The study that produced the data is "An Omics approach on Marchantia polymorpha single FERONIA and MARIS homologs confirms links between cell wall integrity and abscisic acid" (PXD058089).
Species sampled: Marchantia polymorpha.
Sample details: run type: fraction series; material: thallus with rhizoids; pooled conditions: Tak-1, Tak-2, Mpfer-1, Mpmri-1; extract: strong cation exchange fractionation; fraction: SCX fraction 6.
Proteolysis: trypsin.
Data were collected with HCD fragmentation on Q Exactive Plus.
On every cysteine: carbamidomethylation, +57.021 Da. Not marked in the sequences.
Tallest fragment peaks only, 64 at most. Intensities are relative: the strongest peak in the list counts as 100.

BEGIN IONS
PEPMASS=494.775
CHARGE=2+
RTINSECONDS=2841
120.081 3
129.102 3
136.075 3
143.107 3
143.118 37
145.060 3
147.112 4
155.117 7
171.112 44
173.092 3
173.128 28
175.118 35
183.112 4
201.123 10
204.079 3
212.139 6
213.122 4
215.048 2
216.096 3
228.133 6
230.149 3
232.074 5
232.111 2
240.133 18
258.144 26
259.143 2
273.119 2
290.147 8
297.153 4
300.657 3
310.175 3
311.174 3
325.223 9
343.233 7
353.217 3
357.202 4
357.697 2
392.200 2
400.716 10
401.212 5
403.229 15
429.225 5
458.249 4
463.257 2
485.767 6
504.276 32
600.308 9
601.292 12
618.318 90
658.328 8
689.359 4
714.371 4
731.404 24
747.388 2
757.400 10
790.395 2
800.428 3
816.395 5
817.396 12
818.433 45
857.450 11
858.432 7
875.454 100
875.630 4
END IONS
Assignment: LGSLNTLDR (confidence 99%)
Molecular formula: C41H73N13O15; Intensity explained: 81%; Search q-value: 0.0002; From protein: 3-hydroxyisobutyryl-CoA hydrolase (AXG93_3017s1090, A0A176WGY0); Position in protein: 223-231; Taxon: Marchantia polymorpha; Observed mass: 987.535 Da; Residues the ladder does not order: none
Marked peaks:
875.454,y8
618.318,y5
818.433,y7
171.112,b2
143.118,a2
175.118,y1
504.276,y4
173.128,int SL-CO
258.144,b3
731.404,y6
240.133,b3-H2O
403.229,y3
601.292,y5-NH3
857.450,y8-H2O
201.123,int SL
400.716,y7-H2O 2+
600.308,y5-H2O
290.147,y2
858.432,y8-NH3
485.767,parent-H2O 2+
228.133,int LN
429.225,y8-H2O 2+
183.112,int SL-H2O
714.371,y6-NH3
357.202,y6-H2O 2+
300.657,y5-H2O 2+
145.060,int GS
353.217,b4-H2O
230.149,a3
216.096,int NT
800.428,y7-H2O
273.119,y2-NH3